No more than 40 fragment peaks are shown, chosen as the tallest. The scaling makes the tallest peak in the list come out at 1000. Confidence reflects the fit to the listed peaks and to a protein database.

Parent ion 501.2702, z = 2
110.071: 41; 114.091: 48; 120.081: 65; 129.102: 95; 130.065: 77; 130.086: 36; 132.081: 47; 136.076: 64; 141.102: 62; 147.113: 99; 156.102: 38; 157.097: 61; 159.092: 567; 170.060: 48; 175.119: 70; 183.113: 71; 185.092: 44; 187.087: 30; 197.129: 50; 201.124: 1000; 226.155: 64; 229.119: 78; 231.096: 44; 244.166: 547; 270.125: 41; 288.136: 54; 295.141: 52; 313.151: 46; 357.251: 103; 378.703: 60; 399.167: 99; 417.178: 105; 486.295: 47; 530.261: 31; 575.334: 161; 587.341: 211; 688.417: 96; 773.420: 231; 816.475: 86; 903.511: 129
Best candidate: DLWTELPK
Probability: 99%
Modified residues: none | Chemical formula: C47H72N10O14 | Monoisotopic mass: 1000.5229 Da | Mass error: +2.9 ppm | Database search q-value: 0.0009 | Order taken from the database: D1-L2
Marked peaks:
y1-H2O+: 129.102
y1-NH3+: 130.086
y1+: 147.113
imm(W): 159.092
a2+: 201.124
y2-H2O+: 226.155
b2+: 229.119
TE internal: 231.096
y2+: 244.166
WT-H2O internal: 270.125
WT internal: 288.136
y3+: 357.251
y6-NH3++: 378.703
WTE-H2O internal: 399.167
WTE internal: 417.178
y4+: 486.295
LWTE internal: 530.261
y5+: 587.341
y6+: 773.420

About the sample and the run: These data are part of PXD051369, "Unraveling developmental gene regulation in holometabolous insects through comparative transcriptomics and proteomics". The sample was obtained from Bombyx mori. Conditions of this sample: material: whole animal; time: egg, freshly laid (white); stage: egg. The sample was digested using trypsin. Mass spectrometer Orbitrap Exploris 480, fragmentation HCD.